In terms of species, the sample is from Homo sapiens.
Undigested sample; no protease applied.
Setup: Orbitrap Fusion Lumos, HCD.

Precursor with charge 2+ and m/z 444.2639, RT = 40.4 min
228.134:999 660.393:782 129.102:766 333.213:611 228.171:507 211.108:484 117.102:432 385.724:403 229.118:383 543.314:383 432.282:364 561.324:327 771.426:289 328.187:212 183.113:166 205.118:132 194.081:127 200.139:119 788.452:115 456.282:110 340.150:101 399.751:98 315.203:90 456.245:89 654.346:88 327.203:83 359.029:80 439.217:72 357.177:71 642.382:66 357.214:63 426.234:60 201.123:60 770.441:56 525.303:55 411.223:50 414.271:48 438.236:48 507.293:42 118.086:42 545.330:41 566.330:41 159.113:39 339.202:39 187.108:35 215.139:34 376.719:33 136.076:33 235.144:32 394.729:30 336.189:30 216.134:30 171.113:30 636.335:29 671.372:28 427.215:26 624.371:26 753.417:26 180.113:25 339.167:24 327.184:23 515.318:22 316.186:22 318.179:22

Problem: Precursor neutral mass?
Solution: Multiplying (m/z − 1.00728) by 2 gives a neutral mass of 886.513 Da.

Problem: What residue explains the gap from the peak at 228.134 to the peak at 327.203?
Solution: The match is valine (V): gap 99.069, residue mass 99.068.

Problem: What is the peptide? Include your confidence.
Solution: VQVEVKSV
Match confidence: very strong, 99%

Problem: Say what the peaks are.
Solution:
b2 228.13
y6 660.39
y3 333.21
int(VK) 228.17
b2-NH3 211.11
b7++ 385.72
int(VE) 229.12
y5-H2O 543.31
y4 432.28
y5 561.32
y7-NH3 771.43
int(VEV) 328.19
y2 205.12
a2 200.14
y7 788.45
int(VEVK) 456.28
y3-H2O 315.20
b4 456.25
b3 327.20
b4-NH3 439.22
int(QVE) 357.18
y6-H2O 642.38
int(EVK) 357.21
int(VE-CO) 201.12
b7 770.44
y4-H2O 414.27
b4-H2O 438.24
y1 118.09
int(EVK-H2O) 339.20
y2-H2O 187.11
b7-H2O++ 376.72
y7++ 394.73
int(KS) 216.13
b7-NH3 753.42
int(QVE-H2O) 339.17
y3-NH3 316.19

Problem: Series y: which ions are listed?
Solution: y1, y2, y3, y4, y5, y6 and y7.

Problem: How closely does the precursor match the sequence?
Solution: Calculation gives m/z 444.2635, hence an error of +1.0 ppm.

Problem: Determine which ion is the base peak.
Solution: m/z 228.134 is assigned as b2, that is, the first 2 residues (VQ), charge 1+.